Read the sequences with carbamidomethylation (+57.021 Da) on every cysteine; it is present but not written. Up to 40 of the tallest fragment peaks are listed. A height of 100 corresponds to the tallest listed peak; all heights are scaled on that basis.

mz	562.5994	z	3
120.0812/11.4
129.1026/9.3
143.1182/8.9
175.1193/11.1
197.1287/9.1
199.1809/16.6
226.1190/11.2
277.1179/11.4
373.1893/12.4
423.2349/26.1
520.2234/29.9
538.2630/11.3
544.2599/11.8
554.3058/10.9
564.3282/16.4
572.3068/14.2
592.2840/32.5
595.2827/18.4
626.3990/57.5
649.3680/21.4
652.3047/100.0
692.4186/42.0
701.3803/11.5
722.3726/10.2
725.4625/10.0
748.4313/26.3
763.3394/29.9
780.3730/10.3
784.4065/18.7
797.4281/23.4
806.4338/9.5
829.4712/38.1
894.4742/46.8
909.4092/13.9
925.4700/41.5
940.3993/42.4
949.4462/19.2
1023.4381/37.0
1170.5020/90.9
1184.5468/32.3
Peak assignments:
imm(F): 120.0812
y1: 175.1193
a2: 199.1809
int. PQF: 373.1893
y3: 423.2349
int. PQFM[Oxidation]: 520.2234
y4: 538.2630
y5: 595.2827
y6: 652.3047
y7-17: 763.3394
y7: 780.3730
y8: 940.3993
y9-64: 1023.4381
y10-64: 1170.5020
Peptide call: IIPQFM[Oxidation]CQGGDFTR
Probability correct: 0.99
Modifications: oxidation on M6; Molecular formula: C73H112N20O22S2; Mass error: +3.7 ppm; Explained intensity: 45%; Backbone bonds with an ion: 7 of 13; From protein: peptidylprolyl isomerase (BN1205_043590, B9Q019); Protein's organism: Toxoplasma gondii; Neutral mass: 1684.776 Da; Residues whose order the peaks leave open: I1-M6, F12-T13

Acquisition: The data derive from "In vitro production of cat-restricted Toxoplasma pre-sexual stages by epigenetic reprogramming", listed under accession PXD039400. Organisms in this study: Homo sapiens and Toxoplasma gondii RH. The sample: strain: RH AP2XII-1 mAID / AP2XI-2 mAID; material: infected human foreskin fibroblast cells; genotype: AP2XII-1 and AP2XI-2 conditional double knockdown (auxin-inducible degron); treatment: indole-3-acetic acid (AP2 depletion); time: 48 h; medium: DMEM with 10% fetal bovine serum. Enzyme used for proteolysis: trypsin. Measurements were performed with Q Exactive HF as the instrument.